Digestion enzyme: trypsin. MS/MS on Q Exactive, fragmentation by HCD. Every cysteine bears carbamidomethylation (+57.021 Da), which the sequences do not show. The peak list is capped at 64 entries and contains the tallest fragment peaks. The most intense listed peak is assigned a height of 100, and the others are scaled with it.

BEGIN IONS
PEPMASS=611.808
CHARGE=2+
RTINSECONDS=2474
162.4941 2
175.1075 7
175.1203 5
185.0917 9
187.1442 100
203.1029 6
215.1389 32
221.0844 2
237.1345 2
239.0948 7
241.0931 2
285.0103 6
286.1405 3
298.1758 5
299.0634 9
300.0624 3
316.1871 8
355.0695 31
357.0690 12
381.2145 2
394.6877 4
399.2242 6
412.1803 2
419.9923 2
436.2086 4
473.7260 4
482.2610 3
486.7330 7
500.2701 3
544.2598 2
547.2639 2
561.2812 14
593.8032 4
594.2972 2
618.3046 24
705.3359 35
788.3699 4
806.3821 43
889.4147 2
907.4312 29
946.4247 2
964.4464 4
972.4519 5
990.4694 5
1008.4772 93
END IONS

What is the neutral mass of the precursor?
Result 1221.601 Da; calc: (m/z − 1.00728) × 2.

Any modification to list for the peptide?
No reportable modification.

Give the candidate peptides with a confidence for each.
{"TITTTSGPGTMR": "secure"}

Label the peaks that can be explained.
a2 (187.1442), y10 (1008.4772), y8 (806.3821), y7 (705.3359), b2 (215.1389), y9 (907.4312), y6 (618.3046), y5 (561.2812), int TT-H2O (185.0917), b3 (316.1871), int TT-CO (175.1075), int TT (203.1029), b4-H2O (399.2242), b3-H2O (298.1758), y1 (175.1203), y10-H2O (990.4694), y8-H2O++ (394.6877), y8-H2O (788.3699), b5-H2O (500.2701), y9-H2O (889.4147), y5-NH3 (544.2598)

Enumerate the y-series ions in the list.
y1, y5, y6, y7, y8, y9 and y10.

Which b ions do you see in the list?
b2 and b3.

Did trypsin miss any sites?
There are none.